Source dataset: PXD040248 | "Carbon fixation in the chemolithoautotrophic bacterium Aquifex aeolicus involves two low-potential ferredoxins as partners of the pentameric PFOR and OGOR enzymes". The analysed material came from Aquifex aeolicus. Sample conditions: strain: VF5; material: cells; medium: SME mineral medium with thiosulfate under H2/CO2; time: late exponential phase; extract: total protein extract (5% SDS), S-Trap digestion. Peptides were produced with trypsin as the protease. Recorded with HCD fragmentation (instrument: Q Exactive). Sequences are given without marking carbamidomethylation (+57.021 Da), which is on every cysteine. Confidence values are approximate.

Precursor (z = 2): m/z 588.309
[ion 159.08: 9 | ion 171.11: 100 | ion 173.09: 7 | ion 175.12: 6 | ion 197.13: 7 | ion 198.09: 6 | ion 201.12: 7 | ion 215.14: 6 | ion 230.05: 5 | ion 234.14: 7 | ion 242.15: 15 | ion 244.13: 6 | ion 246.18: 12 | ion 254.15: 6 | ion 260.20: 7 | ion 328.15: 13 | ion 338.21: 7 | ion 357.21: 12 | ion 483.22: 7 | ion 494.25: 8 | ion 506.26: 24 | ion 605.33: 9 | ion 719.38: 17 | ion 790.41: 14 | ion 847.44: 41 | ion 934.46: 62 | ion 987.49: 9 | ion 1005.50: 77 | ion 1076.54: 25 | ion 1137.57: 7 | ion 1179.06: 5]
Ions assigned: b2+ (171.11), y10+ (1005.50), y9+ (934.46), y8+ (847.44), y11+ (1076.54), y4+ (506.26), y6+ (719.38), b3+ (242.15), y7+ (790.41), y2+ (246.18), y3-H2O+ (357.21), internal AS (159.08), y10-H2O+ (987.49), y5+ (605.33), y10-H2O++ (494.25)
Best match: VAASGANVMEVK [confident]
PTMs: none; Theoretical neutral mass: 1174.6016 Da; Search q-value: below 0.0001; Protein: Chaperonin GroEL (groEL, O67943); Protein positions: 106-117; Protein's organism: Aquifex aeolicus; Order taken from the database: M9-E10, V11-K12